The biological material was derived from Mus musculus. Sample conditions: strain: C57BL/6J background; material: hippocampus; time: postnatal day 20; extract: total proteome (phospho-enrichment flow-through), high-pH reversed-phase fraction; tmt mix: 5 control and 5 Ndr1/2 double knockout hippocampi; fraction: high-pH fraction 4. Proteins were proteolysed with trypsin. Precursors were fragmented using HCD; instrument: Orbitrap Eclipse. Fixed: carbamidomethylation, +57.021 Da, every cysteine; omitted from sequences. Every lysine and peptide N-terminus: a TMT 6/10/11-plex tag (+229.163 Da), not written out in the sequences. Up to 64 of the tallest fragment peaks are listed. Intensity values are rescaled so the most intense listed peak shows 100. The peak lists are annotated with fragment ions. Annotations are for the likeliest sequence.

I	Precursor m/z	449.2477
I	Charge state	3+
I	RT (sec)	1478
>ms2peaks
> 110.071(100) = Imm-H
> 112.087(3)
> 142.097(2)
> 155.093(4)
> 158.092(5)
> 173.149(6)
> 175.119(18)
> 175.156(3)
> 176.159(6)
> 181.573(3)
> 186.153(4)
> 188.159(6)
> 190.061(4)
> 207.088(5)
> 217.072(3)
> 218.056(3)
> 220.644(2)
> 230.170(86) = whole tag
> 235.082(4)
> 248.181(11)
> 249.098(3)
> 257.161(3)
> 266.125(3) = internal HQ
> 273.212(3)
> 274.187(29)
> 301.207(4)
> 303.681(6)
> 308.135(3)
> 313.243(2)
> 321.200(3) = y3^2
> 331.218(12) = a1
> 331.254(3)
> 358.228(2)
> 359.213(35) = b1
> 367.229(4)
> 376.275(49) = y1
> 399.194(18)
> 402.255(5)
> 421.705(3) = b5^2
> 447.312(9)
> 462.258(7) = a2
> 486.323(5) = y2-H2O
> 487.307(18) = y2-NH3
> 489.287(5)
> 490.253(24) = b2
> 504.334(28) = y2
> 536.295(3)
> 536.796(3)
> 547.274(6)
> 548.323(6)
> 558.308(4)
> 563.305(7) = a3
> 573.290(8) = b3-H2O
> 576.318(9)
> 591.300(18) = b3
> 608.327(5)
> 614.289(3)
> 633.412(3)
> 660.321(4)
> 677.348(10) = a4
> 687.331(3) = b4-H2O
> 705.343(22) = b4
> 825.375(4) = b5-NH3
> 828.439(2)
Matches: {"EMTNHQK": "99%"}
Modified residues: only the fixed ones | Elemental formula: C51[13C]8H98N14[15N]2O17S | Explained intensity: 65% | Backbone bonds with an ion: 6 of 6 | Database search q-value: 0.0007 | Protein match: Kinesin-1 heavy chain (Kif5b, Q61768) | Neutral mass: 1344.721 Da | Order not fixed by the main ion series: none